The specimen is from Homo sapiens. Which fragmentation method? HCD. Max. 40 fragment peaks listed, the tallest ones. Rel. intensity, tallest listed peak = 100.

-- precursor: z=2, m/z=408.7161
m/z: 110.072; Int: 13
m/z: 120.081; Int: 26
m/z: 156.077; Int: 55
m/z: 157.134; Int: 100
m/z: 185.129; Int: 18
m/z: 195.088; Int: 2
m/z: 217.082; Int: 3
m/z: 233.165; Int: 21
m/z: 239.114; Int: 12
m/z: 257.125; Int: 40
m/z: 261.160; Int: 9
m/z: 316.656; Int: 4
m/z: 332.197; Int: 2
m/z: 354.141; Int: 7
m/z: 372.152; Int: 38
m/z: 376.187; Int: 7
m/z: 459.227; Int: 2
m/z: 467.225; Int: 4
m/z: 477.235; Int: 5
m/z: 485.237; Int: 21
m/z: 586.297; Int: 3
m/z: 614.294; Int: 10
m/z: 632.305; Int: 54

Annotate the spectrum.
y1 +H 156.077, y2 +T 257.125, y3 +D 372.152, y4 +I 485.237, y5 +F 632.305, y5++ 316.656, b2 +AI 185.129, b3 +F 332.197, y2-H2O 239.114, y3-H2O 354.141, y4-H2O 467.225, y5-H2O 614.294, a2 157.134, int(DT) 217.082, int(IF-CO) 233.165, int(IF) 261.160, int(FID) 376.187, int(FIDT) 477.235, immonium H 110.072, immonium F 120.081

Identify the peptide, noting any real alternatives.
AIFIDTH (0.99)

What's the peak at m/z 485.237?
That's y4 at m/z 485.237, in other words the last 4 residues (IDTH), charge 1+.

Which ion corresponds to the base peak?
m/z: 157.134 | Ion: a2 | Description: the first 2 residues (AI), charge 1+, minus CO

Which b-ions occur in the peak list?
b2 and b3.

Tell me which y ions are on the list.
y1, y2, y3, y4 and y5.